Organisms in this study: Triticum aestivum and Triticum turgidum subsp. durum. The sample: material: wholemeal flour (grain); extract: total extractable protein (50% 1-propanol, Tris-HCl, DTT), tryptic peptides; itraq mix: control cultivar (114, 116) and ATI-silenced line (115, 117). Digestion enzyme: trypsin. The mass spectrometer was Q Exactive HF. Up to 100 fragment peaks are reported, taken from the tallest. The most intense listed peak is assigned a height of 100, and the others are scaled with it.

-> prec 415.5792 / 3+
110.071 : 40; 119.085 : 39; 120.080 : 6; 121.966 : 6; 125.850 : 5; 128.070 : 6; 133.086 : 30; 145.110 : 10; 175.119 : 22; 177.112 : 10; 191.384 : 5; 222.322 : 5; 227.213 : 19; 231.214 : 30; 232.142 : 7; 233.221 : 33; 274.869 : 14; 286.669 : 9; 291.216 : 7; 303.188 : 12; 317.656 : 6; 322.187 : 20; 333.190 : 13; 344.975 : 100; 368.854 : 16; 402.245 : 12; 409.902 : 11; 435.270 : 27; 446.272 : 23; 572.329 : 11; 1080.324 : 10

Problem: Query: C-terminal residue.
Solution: R (arginine).

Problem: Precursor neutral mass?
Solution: The value is 1243.716 Da, the product of (m/z − 1.00728) and 3.

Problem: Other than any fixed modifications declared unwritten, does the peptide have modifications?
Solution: Yes, it bears an iTRAQ 4-plex tag on the N-terminus.

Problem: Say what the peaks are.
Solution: 110.07 (immonium H), 435.27 (y(3)), 446.27 (b(3)), 175.12 (y(1)), 322.19 (y(2)), 333.19 (b(2)), 572.33 (y(4)), 409.90 (prec-NH3 3+), 145.11 (tag ion), 286.67 (y(4) 2+), 232.14 (b(1)), 120.08 (immonium F)

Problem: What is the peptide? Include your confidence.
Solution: (itraq4)-STLLNHLFR
Assignment confidence: 0.99

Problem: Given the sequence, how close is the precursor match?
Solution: The calculated m/z is 415.5792, so the error is -0.1 ppm.

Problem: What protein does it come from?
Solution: Protein ROOT HAIR DEFECTIVE 3 homolog (TRITD_3Av1G129210, A0A9R0RJK8, Triticum turgidum), residues 52 to 60; number of other genes with the same peptide: 6.

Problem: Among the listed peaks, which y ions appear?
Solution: y1, y2, y3 and y4.